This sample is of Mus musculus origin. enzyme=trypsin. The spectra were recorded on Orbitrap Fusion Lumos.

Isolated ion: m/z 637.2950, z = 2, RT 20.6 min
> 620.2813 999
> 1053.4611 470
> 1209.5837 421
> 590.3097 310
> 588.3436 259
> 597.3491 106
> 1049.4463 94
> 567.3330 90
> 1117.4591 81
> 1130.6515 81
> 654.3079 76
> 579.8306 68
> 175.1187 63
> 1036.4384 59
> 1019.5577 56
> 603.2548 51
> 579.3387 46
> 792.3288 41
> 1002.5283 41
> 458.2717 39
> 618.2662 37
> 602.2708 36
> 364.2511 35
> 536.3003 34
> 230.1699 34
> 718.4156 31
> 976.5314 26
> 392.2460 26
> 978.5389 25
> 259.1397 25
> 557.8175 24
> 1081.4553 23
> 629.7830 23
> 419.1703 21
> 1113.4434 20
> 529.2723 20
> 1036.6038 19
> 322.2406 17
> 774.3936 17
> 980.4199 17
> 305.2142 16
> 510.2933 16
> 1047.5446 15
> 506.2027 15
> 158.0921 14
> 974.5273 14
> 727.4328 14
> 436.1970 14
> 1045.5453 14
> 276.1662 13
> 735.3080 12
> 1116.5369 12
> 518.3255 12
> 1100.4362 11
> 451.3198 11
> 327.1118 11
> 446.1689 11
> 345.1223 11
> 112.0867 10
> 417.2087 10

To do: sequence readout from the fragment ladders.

The precursor ion (m/z 637.2950, charge 2+) has a neutral mass of 1272.575 Da.

For the y series, read from the C-terminus and start from water plus a proton (19.018):
y1 175.1187: +156.1009 = R
y2 276.1662: +101.0475 = T
y3 436.1970: +160.0308 = C(+57.02)
y5 620.2813: +184.0843 = perhaps P + S (order unknown)
y6 735.3080: +115.0267 = D
Difference between MH+ and the last y ion: 538.27 = perhaps M(+15.99) + S, after taking off the terminal +304.21 (order unknown)

Stepping through the b ions from the N-terminus, beginning from a proton (1.007):
b1 392.2460: +391.2387 = S with the terminal +304.21
b3 654.3079: +262.0619 = perhaps D + M(+15.99), or M + M (order unknown)

The complement of y 735.3080 lies 147.04 from b 392.2460: M(+15.99)

So far the sequence reads [TMTpro]-SM[Oxidation]D<184.0843>C[Carbamidomethyl]TR, with masses in place of the unread parts.

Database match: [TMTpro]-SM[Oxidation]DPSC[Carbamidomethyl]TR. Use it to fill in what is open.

Gap 184.0843 -> PS (184.085)
Calculated mass 1272.576 Da; observed 1272.575 Da.

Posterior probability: 99%
Explained peaks: 620.2813 y5, 590.3097 b3-CH4SO, 654.3079 b3, 175.1187 y1, 603.2548 y5-NH3, 602.2708 y5-H2O, 364.2511 a1, 392.2460 b1, 259.1397 y2-NH3, 1081.4553 b7-H2O, 419.1703 y3-NH3, 774.3936 b5-CH4SO, 980.4199 b6-H2O, 305.2142 cleaved tag, 506.2027 y4-NH3, 158.0921 y1-NH3, 436.1970 y3, 276.1662 y2, 735.3080 y6, 327.1118 internal-PSC[Carbamidomethyl]-H2O, 446.1689 internal-PSC[Carbamidomethyl]T, 345.1223 internal-PSC[Carbamidomethyl], 112.0867 R-NH3 immonium